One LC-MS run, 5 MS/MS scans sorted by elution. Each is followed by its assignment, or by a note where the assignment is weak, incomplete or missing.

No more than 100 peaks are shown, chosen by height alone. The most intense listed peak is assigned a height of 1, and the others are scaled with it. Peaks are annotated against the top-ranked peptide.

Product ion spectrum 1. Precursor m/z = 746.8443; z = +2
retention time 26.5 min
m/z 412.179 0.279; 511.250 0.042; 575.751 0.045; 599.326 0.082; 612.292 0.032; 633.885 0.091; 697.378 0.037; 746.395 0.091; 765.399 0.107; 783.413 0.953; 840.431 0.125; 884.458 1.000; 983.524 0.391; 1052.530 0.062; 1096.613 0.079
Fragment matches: 599.326 is y5, 783.413 is y7 +PS, 884.458 is y8 +T, 983.524 is y9 +V, 1096.613 is y10 +L, 765.399 is y7-H2O, 412.179 is b4-H3PO4, 511.250 is b5-H3PO4, 612.292 is b6-H3PO4
Potential peptides:
* NDS[Phospho]LVTPSPQQAR (0.90)

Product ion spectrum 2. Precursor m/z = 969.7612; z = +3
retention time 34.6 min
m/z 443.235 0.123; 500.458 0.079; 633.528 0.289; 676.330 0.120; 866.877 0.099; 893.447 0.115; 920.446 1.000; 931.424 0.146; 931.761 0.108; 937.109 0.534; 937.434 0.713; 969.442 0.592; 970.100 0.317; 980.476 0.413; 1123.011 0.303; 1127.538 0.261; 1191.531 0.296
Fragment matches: 443.235 is y4, 893.447 is y8, 980.476 is y9 +S, 1127.538 is y10 +F, 676.330 is y12^2 +SH, 866.877 is y15^2 +HDE, 1123.011 is y20-H3PO4^2, 1191.531 is y21-H3PO4^2, 937.109 is p-H3PO4^3
Potential peptides:
* LNLSHS[Phospho]ETNVHDESHFSYSLSPGNR (0.50)
* LNLSHSET[Phospho]NVHDESHFSYSLSPGNR (0.25)
* LNLSHSETNVHDES[Phospho]HFSYSLSPGNR (0.10)
* LNLS[Phospho]HSETNVHDESHFSYSLSPGNR (0.05)
Positional isomers that this scan does not fully resolve.

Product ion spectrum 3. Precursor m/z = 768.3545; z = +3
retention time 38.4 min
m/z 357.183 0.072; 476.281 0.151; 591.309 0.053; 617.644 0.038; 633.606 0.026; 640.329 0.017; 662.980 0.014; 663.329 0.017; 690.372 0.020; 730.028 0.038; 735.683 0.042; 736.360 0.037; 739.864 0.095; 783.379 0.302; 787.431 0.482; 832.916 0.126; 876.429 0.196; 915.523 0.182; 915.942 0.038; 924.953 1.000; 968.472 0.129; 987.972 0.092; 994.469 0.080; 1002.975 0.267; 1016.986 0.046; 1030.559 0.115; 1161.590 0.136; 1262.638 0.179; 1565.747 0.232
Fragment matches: 476.281 is y4, 591.309 is y5 +D, 690.372 is y6 +V, 787.431 is y7 +P, 915.523 is y8 +K, 1030.559 is y9 +D, 1161.590 is y10 +M, 1262.638 is y11 +T, 739.864 is y13^2 +SE, 1565.747 is y14 +S, 783.379 is y14^2, 832.916 is y15^2 +V, 876.429 is y16^2 +S, 924.953 is y17^2 +P, 968.472 is y18^2 +S, 915.942 is y17-H2O^2, 1002.975 is y19-H3PO4^2, 357.183 is b4-H3PO4, 640.329 is b7-H3PO4, 735.683 is p-H3PO4^3
Potential peptides:
* SIS[Phospho]SPSVSSETMDKPVDLSTR (0.65)
* SISS[Phospho]PSVSSETMDKPVDLSTR (0.25)
* S[Phospho]ISSPSVSSETMDKPVDLSTR (0.10)
Positional isomers that this scan does not fully resolve.

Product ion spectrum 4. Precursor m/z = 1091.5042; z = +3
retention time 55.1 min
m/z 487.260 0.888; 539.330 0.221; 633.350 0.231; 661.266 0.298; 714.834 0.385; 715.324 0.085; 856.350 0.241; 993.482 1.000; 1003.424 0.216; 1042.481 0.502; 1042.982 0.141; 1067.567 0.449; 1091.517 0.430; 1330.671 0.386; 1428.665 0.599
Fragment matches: 487.260 is y5, 856.350 is y8 +S[Phospho]TT, 1003.424 is y9 +F, 1428.665 is y14, 714.834 is y14^2, 1067.567 is b11, 1330.671 is y14-H3PO4
Potential peptides:
* TVAISDAAQLPHDYC[Carbamidomethyl]TTPGGTLFS[Phospho]TTPGGTR (0.35)
* TVAISDAAQLPHDYC[Carbamidomethyl]TTPGGTLFSTT[Phospho]PGGTR (0.15)
Positional isomers that this scan does not fully resolve.

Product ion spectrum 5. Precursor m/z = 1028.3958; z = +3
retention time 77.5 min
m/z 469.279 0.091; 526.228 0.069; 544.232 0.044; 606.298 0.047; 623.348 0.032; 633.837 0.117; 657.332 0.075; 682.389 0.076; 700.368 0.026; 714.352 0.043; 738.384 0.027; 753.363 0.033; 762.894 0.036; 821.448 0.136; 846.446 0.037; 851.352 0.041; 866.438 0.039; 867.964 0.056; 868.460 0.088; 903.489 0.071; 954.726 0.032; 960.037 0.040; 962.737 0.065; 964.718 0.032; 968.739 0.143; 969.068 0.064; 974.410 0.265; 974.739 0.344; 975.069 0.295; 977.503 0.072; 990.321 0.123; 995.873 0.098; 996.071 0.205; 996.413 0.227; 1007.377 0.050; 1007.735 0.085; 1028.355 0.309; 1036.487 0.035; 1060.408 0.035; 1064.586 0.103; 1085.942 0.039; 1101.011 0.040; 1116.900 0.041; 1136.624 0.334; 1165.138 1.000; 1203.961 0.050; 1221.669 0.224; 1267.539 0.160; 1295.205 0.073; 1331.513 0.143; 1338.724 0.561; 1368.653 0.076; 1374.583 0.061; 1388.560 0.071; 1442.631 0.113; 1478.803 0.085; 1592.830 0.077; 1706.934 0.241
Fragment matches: 606.298 is y5, 753.363 is y6 +F, 866.438 is y7 +L, 1368.653 is y11, 762.894 is y12^2 +R, 867.964 is y14^2 +PL, 1060.408 is b17-H3PO4^2, 868.460 is y14^2 iso1
Potential peptides:
* MEDS[Phospho]MDMDM[Oxidation]S[Phospho]PLRPQNYLFGC[Carbamidomethyl]ELK (0.25)
* MEDS[Phospho]MDM[Oxidation]DMS[Phospho]PLRPQNYLFGC[Carbamidomethyl]ELK (0.25)
* M[Oxidation]EDS[Phospho]MDMDMS[Phospho]PLRPQNYLFGC[Carbamidomethyl]ELK (0.20)
* MEDS[Phospho]M[Oxidation]DMDMS[Phospho]PLRPQNYLFGC[Carbamidomethyl]ELK (0.15)
Positional isomers that this scan does not fully resolve.

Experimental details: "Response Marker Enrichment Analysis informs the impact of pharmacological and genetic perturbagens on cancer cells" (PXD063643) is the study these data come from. Source organism: Homo sapiens. Conditions of this sample: strain: MV4-11; material: acute myeloid leukaemia cell line cells; health: acute myeloid leukaemia; extract: phosphopeptide enrichment (TiO2). Enzymatic digestion was performed using trypsin. Acquisition instrument: Q Exactive.